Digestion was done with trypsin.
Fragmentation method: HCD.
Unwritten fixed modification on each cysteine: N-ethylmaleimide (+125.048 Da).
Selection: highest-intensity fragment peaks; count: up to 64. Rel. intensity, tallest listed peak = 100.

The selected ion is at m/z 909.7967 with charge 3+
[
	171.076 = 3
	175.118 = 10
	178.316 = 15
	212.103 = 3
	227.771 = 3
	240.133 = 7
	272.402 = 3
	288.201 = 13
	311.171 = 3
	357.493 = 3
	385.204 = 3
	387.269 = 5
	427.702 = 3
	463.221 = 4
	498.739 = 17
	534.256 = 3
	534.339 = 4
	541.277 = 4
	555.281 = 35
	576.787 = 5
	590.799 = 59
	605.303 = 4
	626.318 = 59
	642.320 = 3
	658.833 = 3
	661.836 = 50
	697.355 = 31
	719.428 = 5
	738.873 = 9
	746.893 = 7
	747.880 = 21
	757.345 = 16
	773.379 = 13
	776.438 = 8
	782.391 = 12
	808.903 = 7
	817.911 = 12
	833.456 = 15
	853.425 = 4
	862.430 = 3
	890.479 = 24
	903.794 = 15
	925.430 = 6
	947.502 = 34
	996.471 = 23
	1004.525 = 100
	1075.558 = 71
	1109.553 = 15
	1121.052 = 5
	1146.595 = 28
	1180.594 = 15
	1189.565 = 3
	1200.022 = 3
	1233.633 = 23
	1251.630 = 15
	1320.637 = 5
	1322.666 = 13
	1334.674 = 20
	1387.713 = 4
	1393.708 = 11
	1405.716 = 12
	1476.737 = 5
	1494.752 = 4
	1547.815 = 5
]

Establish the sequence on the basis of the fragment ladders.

The uncharged mass of the precursor at m/z 909.7967 (3+) is 2726.368 Da.

In the y series, reading runs from the C-terminus and begins at water plus a proton (19.018):
y1 175.118: +156.100 = R
y2 288.201: +113.083 = L/I
y3 387.269: +99.068 = V
y4 534.339: +147.070 = F
y? 776.438: +242.099 = a gap, perhaps N + Q
y? 833.456: +57.018 = G
y? 890.479: +57.023 = G
y? 947.502: +57.023 = G
y? 1004.525: +57.023 = G
y? 1075.558: +71.033 = A
y? 1146.595: +71.037 = A
y? 1233.633: +87.038 = S
y? 1334.674: +101.041 = T
y? 1405.716: +71.042 = A
y? 1476.737: +71.021 = A
Taking the last y ion from MH+ leaves 1250.64 = residues left unassigned

Beginning at a proton (1.007), read the b ions from the N-terminus:
b? 642.320: +641.313 = residues left unassigned
b? 757.345: +115.025 = D
b? 925.430: +168.085 = a gap, perhaps A + P
b? 996.471: +71.041 = A
b? 1109.553: +113.082 = L/I
b? 1180.594: +71.041 = A
b? 1251.630: +71.036 = A
b? 1322.666: +71.036 = A
b? 1393.708: +71.042 = A
b? 1494.752: +101.044 = T

The steps fix [641.313]D[168.085]ALAAAATSAAGGGG[242.099]FVLR, where a mass stands for residues that they leave open. Mass does not tell L from I, so L stands for either.

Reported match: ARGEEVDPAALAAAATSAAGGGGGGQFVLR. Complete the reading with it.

ARGEEV weighs 641.313, for the gap of 641.313.
PA weighs 168.090, for the gap of 168.085.
GGQ weighs 242.102, for the gap of 242.099.
Total: 2726.374 Da calculated, 2726.368 Da from the precursor.

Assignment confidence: 99%
Fragment matches: 1004.525 -> y11 | 1075.558 -> y12 | 626.318 -> b13++ | 590.799 -> b12++ | 661.836 -> b14++ | 555.281 -> b11++ | 947.502 -> y10 | 697.355 -> b15++ | 1146.595 -> y13 | 890.479 -> y9 | 1233.633 -> y14 | 996.471 -> b10 | 747.880 -> b16++ | 1334.674 -> y15 | 498.739 -> b10++ | 757.345 -> b7 | 1109.553 -> b11 | 903.794 -> precursor-H2O+++ | 833.456 -> y8 | 1251.630 -> b13 | 1180.594 -> b12 | 1322.666 -> b14 | 288.201 -> y2 | 817.911 -> b18-H2O++ | 782.391 -> b17-H2O++ | 1405.716 -> y16 | 1393.708 -> b15 | 175.118 -> y1 | 738.873 -> y17++ | 776.438 -> y7 | 240.133 -> int PAA | 925.430 -> b9 | 387.269 -> y3 | 1476.737 -> y17 | 853.425 -> b19-H2O++ | 534.339 -> y4 | 463.221 -> b9++ | 1494.752 -> b16 | 1387.713 -> y16-H2O | 862.430 -> b19++ | 642.320 -> b6 | 658.833 -> y15-H2O++ | 427.702 -> b8++